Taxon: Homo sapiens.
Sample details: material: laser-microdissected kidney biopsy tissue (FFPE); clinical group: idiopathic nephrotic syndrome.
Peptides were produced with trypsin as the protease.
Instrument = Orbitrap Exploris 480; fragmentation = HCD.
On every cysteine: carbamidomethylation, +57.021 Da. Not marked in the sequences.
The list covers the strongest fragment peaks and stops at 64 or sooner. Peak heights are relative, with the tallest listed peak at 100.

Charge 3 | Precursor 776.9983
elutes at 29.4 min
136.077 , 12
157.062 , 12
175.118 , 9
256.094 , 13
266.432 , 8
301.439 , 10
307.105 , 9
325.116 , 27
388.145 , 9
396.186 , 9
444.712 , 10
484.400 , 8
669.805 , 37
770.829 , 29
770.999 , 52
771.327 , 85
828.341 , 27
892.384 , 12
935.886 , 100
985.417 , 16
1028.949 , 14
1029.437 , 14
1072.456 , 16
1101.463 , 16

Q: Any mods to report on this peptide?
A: The answer is no.

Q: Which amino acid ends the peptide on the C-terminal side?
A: Arginine, symbol R.

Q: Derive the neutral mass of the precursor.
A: The expression (m/z − 1.00728) × 3 evaluates to 2327.973 Da.

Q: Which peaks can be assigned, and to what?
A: [(136.077, "immonium Y"), (175.118, "y1"), (256.094, "b3-NH3"), (396.186, "y6++"), (444.712, "y7++"), (669.805, "y11++"), (770.829, "y13++"), (770.999, "precursor-H2O+++"), (771.327, "precursor-NH3+++"), (828.341, "y14++"), (892.384, "y15++"), (935.886, "y16++"), (985.417, "y17++"), (1028.949, "y18++"), (1072.456, "y19++")]

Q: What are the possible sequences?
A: QGSSVSQDSDSEAYPEDSERR
ID confidence: high

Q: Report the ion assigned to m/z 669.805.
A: The ion at m/z 669.805 is y11++, corresponding to the last 11 residues (SEAYPEDSERR), charge 2+.